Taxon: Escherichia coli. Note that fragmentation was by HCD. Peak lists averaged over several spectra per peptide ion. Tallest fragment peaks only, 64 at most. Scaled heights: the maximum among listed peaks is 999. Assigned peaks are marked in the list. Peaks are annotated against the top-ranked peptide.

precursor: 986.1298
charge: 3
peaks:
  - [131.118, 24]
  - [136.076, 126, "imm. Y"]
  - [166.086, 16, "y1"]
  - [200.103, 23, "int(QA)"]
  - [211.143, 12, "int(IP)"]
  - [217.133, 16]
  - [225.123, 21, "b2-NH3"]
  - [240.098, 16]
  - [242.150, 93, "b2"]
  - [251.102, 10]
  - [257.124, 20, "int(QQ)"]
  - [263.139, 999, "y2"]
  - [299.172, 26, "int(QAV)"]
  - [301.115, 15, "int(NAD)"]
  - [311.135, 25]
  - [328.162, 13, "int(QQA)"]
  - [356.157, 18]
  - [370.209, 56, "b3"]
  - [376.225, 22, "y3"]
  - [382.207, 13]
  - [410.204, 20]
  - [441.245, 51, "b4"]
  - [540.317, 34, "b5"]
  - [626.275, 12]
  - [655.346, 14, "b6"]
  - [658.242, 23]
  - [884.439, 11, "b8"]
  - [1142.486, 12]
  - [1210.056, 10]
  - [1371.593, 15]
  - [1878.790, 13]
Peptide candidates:
1) LQQAVDQTYTQFHSLN[Deamidated]GGQNADYIPF	0.75
2) LQQAVDQTYTQFHSLNGGQN[Deamidated]ADYIPF	0.15
These differ only in where the modification sits.